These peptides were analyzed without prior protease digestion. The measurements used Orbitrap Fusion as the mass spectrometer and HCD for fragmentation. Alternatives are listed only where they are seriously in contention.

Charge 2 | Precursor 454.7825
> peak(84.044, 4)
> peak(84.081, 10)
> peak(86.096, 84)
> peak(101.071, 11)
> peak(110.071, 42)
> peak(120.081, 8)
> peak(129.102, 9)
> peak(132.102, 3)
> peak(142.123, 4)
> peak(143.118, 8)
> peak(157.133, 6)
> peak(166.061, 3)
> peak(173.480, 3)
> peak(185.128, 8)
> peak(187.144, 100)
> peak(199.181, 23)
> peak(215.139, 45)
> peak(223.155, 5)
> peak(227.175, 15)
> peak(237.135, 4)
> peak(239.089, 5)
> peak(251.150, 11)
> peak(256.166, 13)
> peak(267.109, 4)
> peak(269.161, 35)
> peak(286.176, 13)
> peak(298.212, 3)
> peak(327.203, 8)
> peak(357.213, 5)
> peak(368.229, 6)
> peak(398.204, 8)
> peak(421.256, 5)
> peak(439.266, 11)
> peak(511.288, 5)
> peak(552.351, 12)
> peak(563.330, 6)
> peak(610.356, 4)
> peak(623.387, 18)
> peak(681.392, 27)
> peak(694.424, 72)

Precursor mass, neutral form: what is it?
Neutral mass: 907.550 Da; formula: (m/z − 1.00728) × 2.

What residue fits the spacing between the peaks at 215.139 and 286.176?
Measured gap 71.037 versus residue mass 71.037: a match to alanine (A).

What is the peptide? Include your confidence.
TLAAIAVHL
Confidence in the match: firm, 99%

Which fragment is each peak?
187.14,a2
86.10,imm L/I
694.42,y7
215.14,b2
110.07,imm H
269.16,y2
623.39,y6
256.17,LAA internal
286.18,b3
552.35,y5
251.15,y2-H2O
439.27,y4
185.13,LA internal
327.20,AAIA internal
368.23,y3
157.13,LA-CO internal
357.21,b4
421.26,y4-H2O
237.14,VH internal
132.10,y1

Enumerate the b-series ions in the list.
b2, b3 and b4.

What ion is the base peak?
Ion: a2. m/z: 187.144. Corresponds to the first 2 residues (TL), charge 1+, minus CO.

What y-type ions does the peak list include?
y1, y2, y3, y4, y5, y6 and y7.

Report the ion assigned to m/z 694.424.
The annotation at m/z 694.424 is y7, which stands for the last 7 residues (AAIAVHL), charge 1+.